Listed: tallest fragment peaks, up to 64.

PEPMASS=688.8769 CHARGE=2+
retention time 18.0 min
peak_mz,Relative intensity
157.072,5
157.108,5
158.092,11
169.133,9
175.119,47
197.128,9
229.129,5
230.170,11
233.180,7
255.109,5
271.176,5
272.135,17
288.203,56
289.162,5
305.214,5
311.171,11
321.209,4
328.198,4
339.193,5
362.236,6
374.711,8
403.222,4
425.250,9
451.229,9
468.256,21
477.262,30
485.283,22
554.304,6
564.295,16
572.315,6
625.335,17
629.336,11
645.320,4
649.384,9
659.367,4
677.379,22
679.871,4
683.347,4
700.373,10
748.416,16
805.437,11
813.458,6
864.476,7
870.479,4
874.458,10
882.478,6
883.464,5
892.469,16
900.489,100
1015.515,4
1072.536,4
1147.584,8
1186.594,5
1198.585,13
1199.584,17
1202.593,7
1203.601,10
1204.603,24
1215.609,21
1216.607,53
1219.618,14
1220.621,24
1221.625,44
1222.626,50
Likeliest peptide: (+304.21)-GDSLAGSPVNR [very high, 99%]
Formula: C51[13C]7H98N16[15N]2O20 | Mass error: +0.9 ppm | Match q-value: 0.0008 | From protein: Metal transporter (Cnnm1, A0A8I6G7K3) | Species: Rattus norvegicus | Neutral mass: 1375.739 Da | Residues the ladder does not order: P8-V9
Fragment matches:
157.11,y1-H2O
158.09,y1-NH3
169.13,internal PV-CO
175.12,y1
197.13,internal PV
272.14,y2-NH3
289.16,y2
305.21,intact tag
311.17,internal PVN
362.24,b1
468.26,y4-NH3
477.26,b2
485.28,y4
554.30,y5-H2O
564.30,b3
572.32,y5
629.34,y6
649.38,a4
659.37,b4-H2O
677.38,b4
679.87,p-H2O²⁺
683.35,y7-NH3
700.37,y7
748.42,b5
805.44,b6
813.46,y8
864.48,a7
874.46,b7-H2O
882.48,y9-H2O
883.46,y9-NH3
892.47,b7
900.49,y9
1015.52,y10

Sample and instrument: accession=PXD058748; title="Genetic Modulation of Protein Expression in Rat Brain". The sample analysed here came from Rattus norvegicus. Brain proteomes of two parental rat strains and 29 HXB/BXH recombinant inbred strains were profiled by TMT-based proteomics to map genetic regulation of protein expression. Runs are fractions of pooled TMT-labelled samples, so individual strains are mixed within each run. Sample details: material: whole brain. enzyme=trypsin. For these measurements the instrument was Orbitrap Fusion and fragmentation was done by HCD.